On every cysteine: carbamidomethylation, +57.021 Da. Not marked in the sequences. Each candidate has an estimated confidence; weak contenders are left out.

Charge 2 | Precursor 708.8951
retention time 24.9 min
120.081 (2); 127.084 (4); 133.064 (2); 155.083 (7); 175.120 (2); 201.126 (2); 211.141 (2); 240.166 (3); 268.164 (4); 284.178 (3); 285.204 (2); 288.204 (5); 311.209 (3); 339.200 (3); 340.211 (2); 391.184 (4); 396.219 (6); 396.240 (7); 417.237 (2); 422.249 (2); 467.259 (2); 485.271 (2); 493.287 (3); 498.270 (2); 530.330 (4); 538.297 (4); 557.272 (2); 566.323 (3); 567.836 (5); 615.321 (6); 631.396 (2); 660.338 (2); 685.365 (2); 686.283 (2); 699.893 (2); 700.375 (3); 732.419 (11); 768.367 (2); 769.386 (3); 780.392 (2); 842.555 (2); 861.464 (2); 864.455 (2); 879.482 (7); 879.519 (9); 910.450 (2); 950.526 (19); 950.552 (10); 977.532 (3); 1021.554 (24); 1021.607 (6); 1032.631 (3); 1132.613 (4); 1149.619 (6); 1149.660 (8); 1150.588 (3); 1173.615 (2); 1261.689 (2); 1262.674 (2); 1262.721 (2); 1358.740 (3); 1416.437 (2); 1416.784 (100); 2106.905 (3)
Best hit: GPLQAAFTTLELR
Probability: 99%
Modifications: none
Precursor mass error: -1.1 ppm
Backbone bonds with an ion: 9 of 12
Ion assignments: y1+ = 175.120, y2+ = 288.204, y4+ = 530.330, y6+ = 732.419, y7+ = 879.482, y8+ = 950.526, y9+ = 1021.554, y10+ = 1149.619, y11+ = 1262.721, b2+ = 155.083, b3+ = 268.164, b4+ = 396.219, b5+ = 467.259, b6+ = 538.297, b7+ = 685.365, y10-NH3+ = 1132.613, b8-NH3+ = 769.386, p-H2O++ = 699.893, p-NH3++ = 700.375, p+ = 1416.784, internal PLQ = 339.200, immonium F = 120.081

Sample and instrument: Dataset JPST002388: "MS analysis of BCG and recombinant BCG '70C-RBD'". The sample: organism: Mycobacterium bovis BCG; medium: Sauton medium; extract: SDS-PAGE gel band, in-gel trypsin digest. Peptides were produced with trypsin as the protease. MS used: TripleTOF 5600.